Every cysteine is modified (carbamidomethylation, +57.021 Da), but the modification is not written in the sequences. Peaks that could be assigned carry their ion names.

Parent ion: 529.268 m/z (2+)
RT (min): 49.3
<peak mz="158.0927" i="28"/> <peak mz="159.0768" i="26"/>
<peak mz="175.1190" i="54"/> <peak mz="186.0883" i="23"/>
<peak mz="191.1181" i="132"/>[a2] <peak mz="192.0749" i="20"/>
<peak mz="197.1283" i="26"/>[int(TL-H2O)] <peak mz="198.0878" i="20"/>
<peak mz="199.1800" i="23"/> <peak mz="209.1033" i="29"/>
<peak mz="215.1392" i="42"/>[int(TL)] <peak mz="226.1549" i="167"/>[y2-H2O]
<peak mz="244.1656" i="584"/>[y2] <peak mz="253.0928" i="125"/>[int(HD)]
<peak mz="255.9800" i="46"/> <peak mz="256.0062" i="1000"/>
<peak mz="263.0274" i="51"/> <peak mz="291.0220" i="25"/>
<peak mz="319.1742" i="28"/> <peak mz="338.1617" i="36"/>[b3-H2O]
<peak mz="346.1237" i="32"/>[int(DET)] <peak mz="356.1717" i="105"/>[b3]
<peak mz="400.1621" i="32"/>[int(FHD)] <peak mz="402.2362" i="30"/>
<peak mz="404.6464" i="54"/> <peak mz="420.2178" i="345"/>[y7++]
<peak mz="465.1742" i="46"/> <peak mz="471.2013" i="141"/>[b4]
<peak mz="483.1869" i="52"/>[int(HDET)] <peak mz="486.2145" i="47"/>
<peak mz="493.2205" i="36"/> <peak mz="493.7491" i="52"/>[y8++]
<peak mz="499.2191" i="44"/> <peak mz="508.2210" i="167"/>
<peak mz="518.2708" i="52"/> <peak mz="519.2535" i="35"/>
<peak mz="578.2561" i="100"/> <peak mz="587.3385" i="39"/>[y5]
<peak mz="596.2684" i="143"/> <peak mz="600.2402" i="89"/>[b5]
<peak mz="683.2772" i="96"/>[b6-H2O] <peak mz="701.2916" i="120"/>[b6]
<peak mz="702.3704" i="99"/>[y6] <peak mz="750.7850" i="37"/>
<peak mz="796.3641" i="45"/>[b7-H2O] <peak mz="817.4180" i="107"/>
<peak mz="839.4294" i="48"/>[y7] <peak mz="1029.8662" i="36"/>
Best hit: AFHDETLPK (near certain)
Elemental formula: C48H72N12O15
Matched intensity: 51%
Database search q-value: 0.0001
Protein match: Phosphomethylpyrimidine synthase (thiC, Q9HUJ2)
Position in protein: 556-564
Residues whose order the peaks leave open: P8-K9

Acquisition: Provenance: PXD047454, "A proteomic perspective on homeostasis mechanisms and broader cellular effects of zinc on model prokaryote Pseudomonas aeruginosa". The sample comes from Pseudomonas aeruginosa PAO1. Digested with trypsin. Source instrument: Q Exactive.